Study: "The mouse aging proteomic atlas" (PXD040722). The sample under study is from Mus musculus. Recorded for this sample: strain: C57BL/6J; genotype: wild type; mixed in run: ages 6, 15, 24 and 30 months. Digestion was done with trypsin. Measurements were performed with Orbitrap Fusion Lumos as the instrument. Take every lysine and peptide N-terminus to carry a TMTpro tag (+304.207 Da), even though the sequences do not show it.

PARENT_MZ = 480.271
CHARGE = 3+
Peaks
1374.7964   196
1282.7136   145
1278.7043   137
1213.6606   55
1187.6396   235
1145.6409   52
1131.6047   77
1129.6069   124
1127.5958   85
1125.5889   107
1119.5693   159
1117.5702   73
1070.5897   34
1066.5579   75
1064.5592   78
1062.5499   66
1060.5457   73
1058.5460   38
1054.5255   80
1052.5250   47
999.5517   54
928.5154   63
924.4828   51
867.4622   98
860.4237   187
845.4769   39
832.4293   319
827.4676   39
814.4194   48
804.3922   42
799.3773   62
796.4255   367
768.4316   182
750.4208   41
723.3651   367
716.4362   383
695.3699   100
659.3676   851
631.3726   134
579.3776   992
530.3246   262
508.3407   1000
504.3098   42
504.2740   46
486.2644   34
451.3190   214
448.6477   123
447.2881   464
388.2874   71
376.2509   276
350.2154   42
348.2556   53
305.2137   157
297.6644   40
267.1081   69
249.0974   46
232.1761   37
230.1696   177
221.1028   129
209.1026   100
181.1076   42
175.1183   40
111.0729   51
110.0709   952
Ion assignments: 451.3190 y1 +K, 508.3407 y2 +G, 579.3776 y3 +A, 716.4362 y4 +H, 845.4769 y5 +E, 376.2509 b1 +A, 447.2881 b2 +A, 723.3651 b4 +M(+15.99)E, 860.4237 b5 +H, 827.4676 y5-H2O, 928.5154 y6-CH4SO, 999.5517 y7-CH4SO, 530.3246 b3-CH4SO, 659.3676 b4-CH4SO, 796.4255 b5-CH4SO, 867.4622 b6-CH4SO, 924.4828 b7-CH4SO, 348.2556 a1, 695.3699 a4, 832.4293 a5, 181.1076 int HA-CO, 209.1026 int HA, 249.0974 int EH-H2O, 267.1081 int EH, 110.0709 imm. H, 305.2137 cleaved tag, 111.0729 imm. H M+1
Plausible peptides:
#1 AAM(+15.99)EHAGK, very strong
Modified residues: oxidation on M3 | Elemental formula: C49[13C]14H105N13[15N]4O18S | Intensity explained: 70% | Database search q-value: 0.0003 | From protein: Glycerate kinase (Glyctk, Q8QZY2) | Protein positions: 118-125 | Protein's organism: Mus musculus